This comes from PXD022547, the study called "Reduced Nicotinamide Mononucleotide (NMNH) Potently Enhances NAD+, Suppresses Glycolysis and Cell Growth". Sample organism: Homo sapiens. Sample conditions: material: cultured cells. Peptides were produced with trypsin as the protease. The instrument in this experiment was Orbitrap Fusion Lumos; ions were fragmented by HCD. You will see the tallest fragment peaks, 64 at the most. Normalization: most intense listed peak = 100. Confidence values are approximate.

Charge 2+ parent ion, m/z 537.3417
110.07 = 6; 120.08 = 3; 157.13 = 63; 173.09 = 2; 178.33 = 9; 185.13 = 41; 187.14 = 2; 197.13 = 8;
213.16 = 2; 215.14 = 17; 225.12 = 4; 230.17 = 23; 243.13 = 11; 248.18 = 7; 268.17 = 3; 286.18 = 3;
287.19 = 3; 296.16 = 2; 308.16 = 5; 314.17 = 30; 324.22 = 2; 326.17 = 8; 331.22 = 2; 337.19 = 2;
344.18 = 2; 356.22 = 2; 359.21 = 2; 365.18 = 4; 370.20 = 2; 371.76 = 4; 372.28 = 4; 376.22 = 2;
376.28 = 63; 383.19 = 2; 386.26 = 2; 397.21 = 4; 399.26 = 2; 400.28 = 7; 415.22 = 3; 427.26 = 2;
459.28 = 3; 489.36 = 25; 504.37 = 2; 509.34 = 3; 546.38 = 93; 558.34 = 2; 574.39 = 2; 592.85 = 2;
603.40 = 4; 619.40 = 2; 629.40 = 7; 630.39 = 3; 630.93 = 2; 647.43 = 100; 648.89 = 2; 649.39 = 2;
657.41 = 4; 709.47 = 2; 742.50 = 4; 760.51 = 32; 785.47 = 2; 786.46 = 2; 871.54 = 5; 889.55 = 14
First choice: ALELTGLK(tmt) - near certain
Intensity explained: 82%; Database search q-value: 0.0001; Protein match: Nucleolin (NCL, P19338); Position in protein: 363-370; Order taken from the database: A1-L2
Interpreted peaks:
a2: 157.13
b2: 185.13
int. LT-CO: 187.14
int. LT-H2O: 197.13
int. LT: 215.14
int. LE-H2O: 225.12
cleaved tag: 230.17
int. LE: 243.13
a3: 286.18
b3-H2O: 296.16
b3: 314.17
y4++: 324.22
int. ELT-H2O: 326.17
int. ELT: 344.18
int. LEL: 356.22
y5-H2O++: 371.76
y1: 376.28
a4: 399.26
b4: 427.26
y2: 489.36
y3: 546.38
y4: 647.43
y5-H2O: 742.50
y5: 760.51
y6-H2O: 871.54
y6: 889.55